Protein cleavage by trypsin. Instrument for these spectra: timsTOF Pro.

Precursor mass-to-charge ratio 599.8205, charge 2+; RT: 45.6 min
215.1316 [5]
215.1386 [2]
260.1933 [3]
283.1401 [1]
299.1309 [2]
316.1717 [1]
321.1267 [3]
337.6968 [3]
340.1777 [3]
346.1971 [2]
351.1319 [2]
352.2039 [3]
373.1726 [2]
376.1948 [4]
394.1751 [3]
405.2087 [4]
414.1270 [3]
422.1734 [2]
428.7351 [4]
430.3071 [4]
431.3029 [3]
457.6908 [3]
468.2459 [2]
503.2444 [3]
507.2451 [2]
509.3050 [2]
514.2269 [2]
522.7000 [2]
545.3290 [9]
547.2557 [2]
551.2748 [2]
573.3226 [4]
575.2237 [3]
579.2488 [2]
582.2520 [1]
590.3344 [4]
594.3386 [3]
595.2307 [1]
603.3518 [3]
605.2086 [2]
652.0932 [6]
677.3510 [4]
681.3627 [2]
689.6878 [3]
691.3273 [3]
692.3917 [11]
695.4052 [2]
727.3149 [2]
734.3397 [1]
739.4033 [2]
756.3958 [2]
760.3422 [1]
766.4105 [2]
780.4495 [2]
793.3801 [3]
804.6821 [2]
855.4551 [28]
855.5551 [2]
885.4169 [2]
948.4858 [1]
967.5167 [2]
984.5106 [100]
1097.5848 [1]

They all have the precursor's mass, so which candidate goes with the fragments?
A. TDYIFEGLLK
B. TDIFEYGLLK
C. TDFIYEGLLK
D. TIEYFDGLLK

D
Matched ions (b and y): 3 for A, 3 for B, 3 for C and 9 for D.

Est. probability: 0.99
Explained peaks:
  260.1933 y2
  430.3071 y4
  545.3290 y5
  692.3917 y6
  855.4551 y7
  984.5106 y8
  1097.5848 y9
  215.1386 b2
  507.2451 b4
  337.6968 y6-H2O^2+